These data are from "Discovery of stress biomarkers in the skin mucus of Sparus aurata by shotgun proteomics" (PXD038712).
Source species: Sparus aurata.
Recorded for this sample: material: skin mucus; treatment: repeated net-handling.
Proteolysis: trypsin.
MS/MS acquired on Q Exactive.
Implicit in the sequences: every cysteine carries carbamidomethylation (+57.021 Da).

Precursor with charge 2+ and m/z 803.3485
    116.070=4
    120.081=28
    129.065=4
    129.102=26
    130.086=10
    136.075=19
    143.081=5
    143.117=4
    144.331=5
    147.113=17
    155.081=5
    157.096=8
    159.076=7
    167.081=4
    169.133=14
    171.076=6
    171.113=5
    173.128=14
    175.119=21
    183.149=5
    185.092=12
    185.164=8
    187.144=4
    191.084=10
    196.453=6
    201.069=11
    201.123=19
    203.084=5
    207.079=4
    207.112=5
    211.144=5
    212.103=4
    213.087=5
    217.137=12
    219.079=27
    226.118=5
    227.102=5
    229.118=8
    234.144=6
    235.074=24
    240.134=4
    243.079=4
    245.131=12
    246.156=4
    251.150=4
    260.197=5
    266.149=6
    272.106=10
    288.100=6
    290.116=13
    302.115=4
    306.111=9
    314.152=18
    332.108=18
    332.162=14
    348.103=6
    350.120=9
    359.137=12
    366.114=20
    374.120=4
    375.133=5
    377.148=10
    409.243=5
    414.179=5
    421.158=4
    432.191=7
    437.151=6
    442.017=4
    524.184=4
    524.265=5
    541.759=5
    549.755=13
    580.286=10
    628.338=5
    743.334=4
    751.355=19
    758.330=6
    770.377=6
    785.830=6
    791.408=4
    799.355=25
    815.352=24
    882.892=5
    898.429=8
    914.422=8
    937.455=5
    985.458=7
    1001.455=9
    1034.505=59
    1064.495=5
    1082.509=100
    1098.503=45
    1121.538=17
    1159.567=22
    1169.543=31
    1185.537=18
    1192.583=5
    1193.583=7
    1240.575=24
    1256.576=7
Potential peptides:
- MSM[Oxidation]ASPSVGSMFMAR (55%)
- MSMASPSVGSM[Oxidation]FMAR (35%)
- M[Oxidation]SMASPSVGSMFMAR (5%)
Protein: Keratin 5 (LOC115584555, A0A671UA90)
Protein positions: 58-72
Organism: Sparus aurata
Fragment assignments under the best match:
imm. F: 120.081
y1: 175.119
a2: 191.084
b2-H2O: 201.069
b2: 219.079
y2: 246.156
internal SM[Oxidation]A-H2O: 288.100
b3-CH4SO: 302.115
internal SM[Oxidation]A: 306.111
b3-H2O: 348.103
b3: 366.114
b4: 437.151
b5: 524.184
y4: 524.265
y10++: 541.759
b8-CH4SO: 743.334
y7: 799.355
y8: 898.429
y9: 985.458
y10-H2O: 1064.495
y10: 1082.509
y11: 1169.543
y12: 1240.575